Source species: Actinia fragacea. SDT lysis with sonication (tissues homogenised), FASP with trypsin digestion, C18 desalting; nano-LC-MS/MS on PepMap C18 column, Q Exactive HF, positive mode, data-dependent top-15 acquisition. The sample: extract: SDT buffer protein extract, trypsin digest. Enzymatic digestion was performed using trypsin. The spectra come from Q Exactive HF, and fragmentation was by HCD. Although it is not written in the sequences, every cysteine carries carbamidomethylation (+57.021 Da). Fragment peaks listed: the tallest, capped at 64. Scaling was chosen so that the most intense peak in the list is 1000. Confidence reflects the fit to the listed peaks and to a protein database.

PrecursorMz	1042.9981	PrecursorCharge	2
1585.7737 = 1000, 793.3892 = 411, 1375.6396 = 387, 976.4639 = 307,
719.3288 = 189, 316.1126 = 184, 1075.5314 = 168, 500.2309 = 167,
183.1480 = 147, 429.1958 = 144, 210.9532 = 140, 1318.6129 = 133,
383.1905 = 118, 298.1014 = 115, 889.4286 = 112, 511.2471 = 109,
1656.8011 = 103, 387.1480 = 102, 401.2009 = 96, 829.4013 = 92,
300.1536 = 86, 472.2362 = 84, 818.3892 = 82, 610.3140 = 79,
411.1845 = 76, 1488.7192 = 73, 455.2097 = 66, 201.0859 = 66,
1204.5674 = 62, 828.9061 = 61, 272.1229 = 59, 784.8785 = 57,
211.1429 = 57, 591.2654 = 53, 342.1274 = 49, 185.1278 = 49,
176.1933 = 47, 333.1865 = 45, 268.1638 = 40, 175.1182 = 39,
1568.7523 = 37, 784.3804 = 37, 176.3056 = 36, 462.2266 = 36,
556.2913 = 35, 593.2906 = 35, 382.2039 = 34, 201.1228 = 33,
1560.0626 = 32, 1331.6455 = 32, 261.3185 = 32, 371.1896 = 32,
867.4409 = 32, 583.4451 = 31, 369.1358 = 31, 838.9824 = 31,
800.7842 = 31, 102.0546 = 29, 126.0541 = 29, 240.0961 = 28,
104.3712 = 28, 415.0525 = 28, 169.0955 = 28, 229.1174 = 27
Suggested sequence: EADLAPIGNEVSAVQEEASR
Posterior probability: 90%
Formula: C86H141N25O35
Explained intensity: 85%
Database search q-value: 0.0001
Precursor neutral mass: 2083.982 Da
Termini: one end was not made by the enzyme
Order not shown by the fragments: E1-A2, A18-S19
Marked peaks:
1585.77 y15
793.39 y15^2+
1375.64 y13
976.46 y9
719.33 y6
316.11 b3
1075.53 y10
500.23 b5
183.15 internal PI-CO
429.20 b4
1318.61 y12
298.10 b3-H2O
889.43 y8
511.25 internal PIGNE
1656.80 y16
387.15 internal QEE
401.20 a4
829.40 y16^2+ isotope
300.15 internal ADL
472.24 a5
818.39 y7
610.31 internal PIGNEV
411.18 b4-H2O
1488.72 y14
201.09 b2
1204.57 y11
828.91 y16^2+
784.88 y15-NH3^2+
211.14 internal PI
591.27 y5
185.13 internal LA
333.19 y3
268.16 internal PIG
175.12 y1
1568.75 y15-NH3
784.38 y15-H2O^2+
462.23 y4
382.20 internal PIGN
201.12 internal DL-CO
371.19 internal ADLA
369.14 internal QEE-H2O
102.05 a1
169.10 internal AP
229.12 internal DL